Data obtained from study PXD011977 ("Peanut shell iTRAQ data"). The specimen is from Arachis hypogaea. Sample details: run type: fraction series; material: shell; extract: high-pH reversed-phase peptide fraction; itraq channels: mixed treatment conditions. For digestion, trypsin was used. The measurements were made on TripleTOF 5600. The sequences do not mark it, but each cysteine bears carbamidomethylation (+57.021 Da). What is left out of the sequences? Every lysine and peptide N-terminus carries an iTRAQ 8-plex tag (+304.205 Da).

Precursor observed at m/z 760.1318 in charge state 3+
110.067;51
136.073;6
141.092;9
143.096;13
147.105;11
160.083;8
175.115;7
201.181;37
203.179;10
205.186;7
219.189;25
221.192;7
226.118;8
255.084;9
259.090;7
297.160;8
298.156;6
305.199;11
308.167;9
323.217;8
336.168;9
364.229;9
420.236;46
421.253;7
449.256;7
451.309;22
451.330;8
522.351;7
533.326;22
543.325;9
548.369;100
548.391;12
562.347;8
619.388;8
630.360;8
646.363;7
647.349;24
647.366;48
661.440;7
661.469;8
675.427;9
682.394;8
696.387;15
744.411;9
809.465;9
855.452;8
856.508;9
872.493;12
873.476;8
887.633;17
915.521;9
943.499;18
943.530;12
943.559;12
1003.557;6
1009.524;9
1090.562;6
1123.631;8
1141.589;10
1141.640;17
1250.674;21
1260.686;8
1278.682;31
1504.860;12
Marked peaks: y1+ 451.31, y2+ 548.37, y5+ 887.63, b1+ 420.24, b2+ 533.33, b3+ 647.37, b4+ 744.41, b5+ 872.49, b6+ 943.53, b9+ 1278.68, b10++ 696.39, b11+ 1504.86, b12++ 809.47, b5-NH3+ 855.45, b9-H2O+ 1260.69, a6+ 915.52, int. PQ 226.12, int. PTH 336.17, int. PTHI 449.26
Peptide: DINPQAPTHILIIPK
Posterior probability: 99%
Also possible: none
Modified residues: only the fixed ones
Error: +2.9 ppm
Intensity explained: 44%
Order not fixed by the main ion series: P7-H9